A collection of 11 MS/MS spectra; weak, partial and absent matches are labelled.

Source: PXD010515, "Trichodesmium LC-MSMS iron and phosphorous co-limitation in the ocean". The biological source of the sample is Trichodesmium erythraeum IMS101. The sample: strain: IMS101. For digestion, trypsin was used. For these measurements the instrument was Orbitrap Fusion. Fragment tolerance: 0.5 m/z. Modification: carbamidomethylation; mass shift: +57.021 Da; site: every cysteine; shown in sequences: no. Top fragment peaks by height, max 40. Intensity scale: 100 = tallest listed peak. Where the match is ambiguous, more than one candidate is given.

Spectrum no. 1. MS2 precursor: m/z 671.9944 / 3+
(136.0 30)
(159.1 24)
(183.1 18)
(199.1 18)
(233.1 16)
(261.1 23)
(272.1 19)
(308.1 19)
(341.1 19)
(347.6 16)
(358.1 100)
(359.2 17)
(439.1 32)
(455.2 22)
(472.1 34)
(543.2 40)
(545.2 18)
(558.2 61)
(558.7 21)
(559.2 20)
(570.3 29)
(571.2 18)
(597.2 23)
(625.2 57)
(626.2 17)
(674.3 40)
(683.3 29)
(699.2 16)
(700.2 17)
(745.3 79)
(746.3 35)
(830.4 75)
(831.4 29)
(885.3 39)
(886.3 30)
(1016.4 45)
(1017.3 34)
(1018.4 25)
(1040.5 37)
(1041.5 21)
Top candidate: LGHMWPYIN(deam)GVAMANPNK
P(correct): 0.95
Modified residues: deamidation on N9
Bonds covered: 11 of 17
Species: Trichodesmium erythraeum
What each peak is: 261.1 -> y2 +NK | 358.1 -> y3 +P | 472.1 -> y4 +N | 543.2 -> y5 +A | 272.1 -> y5^2 | 674.3 -> y6 +M | 745.3 -> y7 +A | 1016.4 -> y10 +N(deam)GV | 308.1 -> b3 +LGH | 439.1 -> b4 +M | 625.2 -> b5 +W | 885.3 -> b7 +PY | 341.1 -> y3-NH3 | 455.2 -> y4-NH3 | 597.2 -> a5 | 136.0 -> imm(Y) | 159.1 -> imm(W) | 359.2 -> y3 M+1 | 626.2 -> b5 M+1 | 746.3 -> y7 M+1 | 1017.3 -> y10 M+1

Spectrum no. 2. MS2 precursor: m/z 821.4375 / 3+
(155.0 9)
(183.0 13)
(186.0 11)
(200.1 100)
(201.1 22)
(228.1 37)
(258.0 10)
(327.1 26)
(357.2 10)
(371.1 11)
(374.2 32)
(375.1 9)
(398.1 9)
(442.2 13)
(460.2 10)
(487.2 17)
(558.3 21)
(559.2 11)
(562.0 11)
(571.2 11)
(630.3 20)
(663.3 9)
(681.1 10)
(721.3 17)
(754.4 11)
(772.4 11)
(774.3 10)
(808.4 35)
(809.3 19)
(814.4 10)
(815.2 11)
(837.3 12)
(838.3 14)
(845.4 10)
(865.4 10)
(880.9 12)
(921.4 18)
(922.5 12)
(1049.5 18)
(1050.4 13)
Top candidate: NIVAADLAEKCEVQISYAIGVAK
P(correct): 0.90
Modified residues: only the fixed ones
Bonds covered: 10 of 22
Species: Trichodesmium erythraeum
What each peak is: 374.2 -> y4 | 487.2 -> y5 +I | 558.3 -> y6 +A | 721.3 -> y7 +Y | 808.4 -> y8 +S | 921.4 -> y9 +I | 1049.5 -> y10 +Q | 228.1 -> b2 +NI | 327.1 -> b3 +V | 398.1 -> b4 +A | 357.2 -> y4-NH3 | 630.3 -> y12-H2O^2 | 774.3 -> y14-H2O^2 | 200.1 -> a2 or y2-H2O | 375.1 -> y4 M+1 | 809.3 -> y8 M+1 | 922.5 -> y9 M+1 | 1050.4 -> y10 M+1

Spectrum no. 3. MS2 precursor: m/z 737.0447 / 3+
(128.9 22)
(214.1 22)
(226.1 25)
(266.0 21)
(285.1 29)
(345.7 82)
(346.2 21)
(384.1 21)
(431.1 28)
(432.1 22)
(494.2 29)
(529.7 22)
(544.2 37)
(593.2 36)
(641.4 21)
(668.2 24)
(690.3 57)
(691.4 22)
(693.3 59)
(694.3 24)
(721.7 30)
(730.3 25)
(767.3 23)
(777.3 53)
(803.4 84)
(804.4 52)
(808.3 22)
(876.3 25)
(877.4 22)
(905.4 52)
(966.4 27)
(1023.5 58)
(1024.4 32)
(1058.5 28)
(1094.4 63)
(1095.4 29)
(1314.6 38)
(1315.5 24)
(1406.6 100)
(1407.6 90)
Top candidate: HQMTAVVQPSPKPN(deam)SGNFLR
P(correct): 0.70
Lower-ranked matches: HQMTAVVQPSPKPNSGN(deam)FLR [0.15]
Positional isomers that this scan does not fully resolve.
Species: Trichodesmium erythraeum
What each peak is under the best match: 693.3 -> y6 | 808.3 -> y7 +N(deam) | 905.4 -> y8 +P | 1314.6 -> y12 | 721.7 -> y13^2 +Q | 266.0 -> b2 +HQ | 285.1 -> b5^2 +MTA | 668.2 -> b6 +V | 767.3 -> b7 +V | 384.1 -> b7^2 | 641.4 -> b18^3 | 694.3 -> y6 M+1 | 1315.5 -> y12 M+1

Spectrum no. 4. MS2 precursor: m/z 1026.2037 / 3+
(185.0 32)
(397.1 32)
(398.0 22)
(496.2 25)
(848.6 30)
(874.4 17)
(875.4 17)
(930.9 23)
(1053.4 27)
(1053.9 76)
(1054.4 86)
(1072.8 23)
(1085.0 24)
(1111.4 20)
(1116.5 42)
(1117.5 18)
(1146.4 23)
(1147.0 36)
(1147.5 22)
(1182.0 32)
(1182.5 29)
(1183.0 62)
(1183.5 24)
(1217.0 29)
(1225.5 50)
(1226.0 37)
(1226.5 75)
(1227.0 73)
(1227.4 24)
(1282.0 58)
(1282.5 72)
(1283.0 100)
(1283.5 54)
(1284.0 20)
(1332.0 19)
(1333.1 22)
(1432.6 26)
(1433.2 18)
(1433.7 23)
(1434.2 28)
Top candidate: VITTVISAADAAGRFPSTSDLESVQGSIQR
P(correct): 0.90
Modified residues: none
Bonds covered: 10 of 29
Species: Trichodesmium erythraeum
What each peak is: 874.4 -> y8 | 1116.5 -> y10 +LE | 1053.9 -> y20^2 | 1111.4 -> y21^2 +D | 1147.0 -> y22^2 +A | 1182.0 -> y23^2 +A | 1225.5 -> y24^2 +S | 1282.5 -> y25^2 +I | 1332.0 -> y26^2 +V | 1432.6 -> y28^2 +TT | 496.2 -> b5-H2O | 185.0 -> a2 | 1117.5 -> y10 M+1

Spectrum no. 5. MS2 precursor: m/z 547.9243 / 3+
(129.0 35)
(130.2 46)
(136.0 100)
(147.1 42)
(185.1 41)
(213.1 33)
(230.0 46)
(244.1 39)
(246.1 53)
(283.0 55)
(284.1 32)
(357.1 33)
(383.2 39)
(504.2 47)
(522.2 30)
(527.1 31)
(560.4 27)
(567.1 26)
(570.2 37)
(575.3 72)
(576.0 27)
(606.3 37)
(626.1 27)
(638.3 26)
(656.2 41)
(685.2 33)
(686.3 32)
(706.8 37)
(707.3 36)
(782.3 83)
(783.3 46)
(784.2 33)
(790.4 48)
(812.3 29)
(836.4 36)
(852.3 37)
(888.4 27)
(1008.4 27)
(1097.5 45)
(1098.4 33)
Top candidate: DNTTIVADGGTAEEVK with a sodium ion in place of a proton (+21.982 Da) (unlocalised)
P(correct): 0.90
Species: Trichodesmium erythraeum
What each peak is: 147.1 -> y1 +K | 246.1 -> y2 +V | 504.2 -> y4 +EE | 575.3 -> y5 +A | 790.4 -> y8 +GGT | 1097.5 -> y11 +VAD(na) | 656.2 -> y13^2 +TI | 706.8 -> y14^2 +T | 230.0 -> b2 +DN | 852.3 -> b8 | 570.2 -> b12^2 | 1098.4 -> y11 M+1

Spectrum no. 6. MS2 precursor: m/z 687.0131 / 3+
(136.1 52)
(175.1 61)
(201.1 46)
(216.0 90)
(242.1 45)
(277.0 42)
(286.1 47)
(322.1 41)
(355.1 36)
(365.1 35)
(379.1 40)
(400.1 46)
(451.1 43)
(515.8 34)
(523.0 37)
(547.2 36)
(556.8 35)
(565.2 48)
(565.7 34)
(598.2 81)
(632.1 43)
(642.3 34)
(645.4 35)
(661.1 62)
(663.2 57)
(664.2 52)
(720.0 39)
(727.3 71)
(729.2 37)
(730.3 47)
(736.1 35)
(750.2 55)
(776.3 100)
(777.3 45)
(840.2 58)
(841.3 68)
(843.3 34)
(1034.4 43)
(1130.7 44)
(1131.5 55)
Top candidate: SQYIATLSPGSILEM(ox)EFR at M+1
P(correct): 0.99
Modified residues: oxidation on M15
Bonds covered: 8 of 17
Species: Trichodesmium erythraeum
What each peak is: 175.1 -> y1 +R | 322.1 -> y2 +F | 451.1 -> y3 +E | 598.2 -> y4 +M(ox) | 727.3 -> y5 +E | 840.2 -> y6 +L | 216.0 -> b2 +SQ | 379.1 -> b3 +Y | 136.1 -> imm(Y)

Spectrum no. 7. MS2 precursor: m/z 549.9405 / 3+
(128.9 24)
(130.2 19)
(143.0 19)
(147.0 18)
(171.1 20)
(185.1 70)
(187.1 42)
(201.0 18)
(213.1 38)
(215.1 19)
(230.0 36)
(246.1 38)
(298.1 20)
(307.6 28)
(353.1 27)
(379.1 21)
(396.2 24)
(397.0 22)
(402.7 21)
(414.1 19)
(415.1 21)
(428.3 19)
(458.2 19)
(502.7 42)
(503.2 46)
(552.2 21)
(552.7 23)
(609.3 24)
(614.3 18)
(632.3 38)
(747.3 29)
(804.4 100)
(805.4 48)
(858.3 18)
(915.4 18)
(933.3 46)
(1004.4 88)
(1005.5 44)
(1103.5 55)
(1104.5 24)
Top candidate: DNTTIVAEGN(deam)EKEVK
P(correct): 0.98
Modified residues: deamidation on N10
Bonds covered: 11 of 14
Species: Trichodesmium erythraeum
What each peak is: 147.0 -> y1 +K | 246.1 -> y2 +V | 503.2 -> y4 +KE | 632.3 -> y5 +E | 747.3 -> y6 +N(deam) | 804.4 -> y7 +G | 402.7 -> y7^2 | 933.3 -> y8 +E | 1004.4 -> y9 +A | 502.7 -> y9^2 | 1103.5 -> y10 +V | 552.7 -> y10^2 | 609.3 -> y11^2 +I | 230.0 -> b2 +DN | 128.9 -> y1-H2O | 614.3 -> y5-H2O | 915.4 -> y8-H2O | 458.2 -> y8-H2O^2 | 415.1 -> b4-NH3 | 805.4 -> y7 M+1 | 1005.5 -> y9 M+1 | 1104.5 -> y10 M+1

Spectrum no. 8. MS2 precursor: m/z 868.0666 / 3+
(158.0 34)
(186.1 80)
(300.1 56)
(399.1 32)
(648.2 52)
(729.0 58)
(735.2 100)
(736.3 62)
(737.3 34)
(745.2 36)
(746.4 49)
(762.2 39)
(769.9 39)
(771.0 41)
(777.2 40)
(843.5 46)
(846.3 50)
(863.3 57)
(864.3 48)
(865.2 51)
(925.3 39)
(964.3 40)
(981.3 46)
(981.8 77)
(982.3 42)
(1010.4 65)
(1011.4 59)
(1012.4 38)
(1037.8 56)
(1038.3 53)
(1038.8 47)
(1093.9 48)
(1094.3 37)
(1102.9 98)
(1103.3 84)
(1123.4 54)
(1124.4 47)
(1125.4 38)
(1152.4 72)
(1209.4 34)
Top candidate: NANVEILDEDGSTVLFQSTEENR and a sodium ion in place of a proton (+21.982 Da), position not fixed by the fragments
P(correct): 0.90
What each peak is: 648.2 -> y5 | 735.2 -> y6 +S | 863.3 -> y7 +Q | 1010.4 -> y8 +F | 1123.4 -> y9 +L | 981.8 -> y17^2 | 1037.8 -> y18^2 +I | 1102.9 -> y19^2 +E | 1152.4 -> y20^2 +V | 1209.4 -> y21^2 +N | 186.1 -> b2 +NA | 300.1 -> b3 +N | 399.1 -> b4 +V | 158.0 -> a2 | 925.3 -> y16^2 or b17-H2O^2 | 736.3 -> y6 M+1 | 1124.4 -> y9 M+1

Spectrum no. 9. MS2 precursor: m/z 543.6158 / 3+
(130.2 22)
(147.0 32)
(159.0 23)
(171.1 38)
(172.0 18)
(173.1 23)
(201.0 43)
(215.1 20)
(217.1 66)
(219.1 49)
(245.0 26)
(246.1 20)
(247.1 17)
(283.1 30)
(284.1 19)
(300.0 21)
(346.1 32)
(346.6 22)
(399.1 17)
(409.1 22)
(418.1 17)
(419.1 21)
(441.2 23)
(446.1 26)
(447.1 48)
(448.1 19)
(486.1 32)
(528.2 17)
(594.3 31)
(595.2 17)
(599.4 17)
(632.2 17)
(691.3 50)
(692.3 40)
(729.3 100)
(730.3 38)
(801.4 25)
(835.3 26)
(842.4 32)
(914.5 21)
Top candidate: FVAEVFTGSPGQYVK
P(correct): 0.99
Modified residues: none
Bonds covered: 7 of 14
Species: Trichodesmium erythraeum
What each peak is: 147.0 -> y1 +K | 246.1 -> y2 +V | 409.1 -> y3 +Y | 594.3 -> y5 +GQ | 691.3 -> y6 +P | 346.1 -> y6^2 | 835.3 -> y8 +GS | 418.1 -> y8^2 | 447.1 -> b4 | 300.0 -> b3-H2O | 528.2 -> b5-H2O | 219.1 -> a2 | 419.1 -> a4 | 448.1 -> b4 M+1

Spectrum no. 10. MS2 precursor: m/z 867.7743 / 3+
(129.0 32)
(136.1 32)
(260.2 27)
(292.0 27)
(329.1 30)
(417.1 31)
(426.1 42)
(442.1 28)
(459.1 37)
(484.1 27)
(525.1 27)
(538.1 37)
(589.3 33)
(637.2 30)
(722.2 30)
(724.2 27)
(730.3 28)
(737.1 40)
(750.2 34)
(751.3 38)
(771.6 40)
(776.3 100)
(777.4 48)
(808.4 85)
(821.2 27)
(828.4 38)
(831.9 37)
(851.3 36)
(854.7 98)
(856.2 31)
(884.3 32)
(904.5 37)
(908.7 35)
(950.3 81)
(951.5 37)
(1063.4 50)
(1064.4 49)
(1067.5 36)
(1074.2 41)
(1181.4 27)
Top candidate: VGN(deam)HEVIAELLDENYQTSTGGIIK
P(correct): 0.90
Modified residues: deamidation on N3
Bonds covered: 11 of 23
Species: Trichodesmium erythraeum
What each peak is: 260.2 -> y2 +IK | 776.3 -> y8 | 904.5 -> y9 +Q | 1067.5 -> y10 +Y | 1181.4 -> y11 +N | 538.1 -> b5 | 637.2 -> b6 +V | 750.2 -> b7 +I | 821.2 -> b8 +A | 950.3 -> b9 +E | 1063.4 -> b10 +L | 722.2 -> a7 | 129.0 -> a2 or y1-H2O | 136.1 -> imm(Y) | 777.4 -> y8 M+1 | 951.5 -> b9 M+1

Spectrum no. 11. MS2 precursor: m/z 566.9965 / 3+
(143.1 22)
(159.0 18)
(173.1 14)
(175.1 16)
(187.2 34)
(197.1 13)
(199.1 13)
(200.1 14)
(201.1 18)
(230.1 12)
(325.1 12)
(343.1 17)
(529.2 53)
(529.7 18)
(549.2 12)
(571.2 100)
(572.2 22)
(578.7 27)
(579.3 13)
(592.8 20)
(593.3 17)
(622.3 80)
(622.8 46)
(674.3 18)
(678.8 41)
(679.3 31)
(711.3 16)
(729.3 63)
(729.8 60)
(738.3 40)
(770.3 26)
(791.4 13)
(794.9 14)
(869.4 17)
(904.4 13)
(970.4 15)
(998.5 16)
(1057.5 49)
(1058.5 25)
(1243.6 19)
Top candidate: LQTIQGQTQLDKVVK
P(correct): 0.50
What each peak is: 173.1 -> y3^2 +VVK | 529.7 -> y9^2 | 1243.6 -> y11 +QG | 622.3 -> y11^2 | 678.8 -> y12^2 +I | 729.3 -> y13^2 +T | 343.1 -> b3 +LQT | 998.5 -> b9 | 571.2 -> y5-NH3 | 325.1 -> b3-H2O | 572.2 -> y5-NH3 M+1